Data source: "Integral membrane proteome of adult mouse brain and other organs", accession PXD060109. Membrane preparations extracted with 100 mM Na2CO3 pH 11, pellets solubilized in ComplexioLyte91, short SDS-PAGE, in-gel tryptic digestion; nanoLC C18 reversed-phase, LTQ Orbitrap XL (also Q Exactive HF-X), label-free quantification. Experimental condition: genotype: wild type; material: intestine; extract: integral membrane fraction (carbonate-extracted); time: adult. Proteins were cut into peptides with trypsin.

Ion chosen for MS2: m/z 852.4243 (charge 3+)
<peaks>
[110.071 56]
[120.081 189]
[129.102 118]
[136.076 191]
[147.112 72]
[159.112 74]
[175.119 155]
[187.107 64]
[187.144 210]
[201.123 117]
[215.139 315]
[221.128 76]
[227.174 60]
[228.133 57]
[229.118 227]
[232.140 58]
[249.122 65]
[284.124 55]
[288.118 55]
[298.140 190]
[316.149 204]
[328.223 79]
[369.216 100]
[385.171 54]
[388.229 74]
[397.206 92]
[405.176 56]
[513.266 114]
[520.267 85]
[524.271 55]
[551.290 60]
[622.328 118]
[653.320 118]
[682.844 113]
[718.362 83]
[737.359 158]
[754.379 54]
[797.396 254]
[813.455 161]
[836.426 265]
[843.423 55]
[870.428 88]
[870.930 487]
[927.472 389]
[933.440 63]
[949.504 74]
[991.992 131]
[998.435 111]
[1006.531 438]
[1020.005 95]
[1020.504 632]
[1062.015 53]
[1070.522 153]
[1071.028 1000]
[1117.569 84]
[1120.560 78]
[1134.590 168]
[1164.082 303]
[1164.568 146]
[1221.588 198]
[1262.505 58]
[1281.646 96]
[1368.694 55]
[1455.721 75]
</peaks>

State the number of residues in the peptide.
Residues: 23.

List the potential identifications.
IDSVTGEIFSAAPLDRETESVYR
P(correct): 99%
Close rivals: none found

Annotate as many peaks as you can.
imm(F) at 120.081; imm(Y) at 136.076; SV-CO internal at 159.112; y1 at 175.119; SV internal at 187.107; a2 at 201.123; b2 at 229.118; TGE internal at 288.118; b3-H2O at 298.140; b3 at 316.149; b4-H2O at 397.206; y8^2 at 520.267; y5 at 653.320; y11^2 at 682.844; y12^2 at 718.362; y6 at 754.379; y14^2 at 797.396; y15^2 at 870.930; y16^2 at 927.472; y17^2 at 991.992; y18^2 at 1020.504; y19-H2O^2 at 1062.015; y19^2 at 1071.028; b11 at 1120.560; y21^2 at 1164.082; y22^2 at 1221.588

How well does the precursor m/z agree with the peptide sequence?
We calculate m/z 852.4256, so the error is -1.6 ppm.

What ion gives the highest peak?
m/z 1071.028 is assigned as y19^2, that is, the last 19 residues (TGEIFSAAPLDRETESVYR), charge 2+.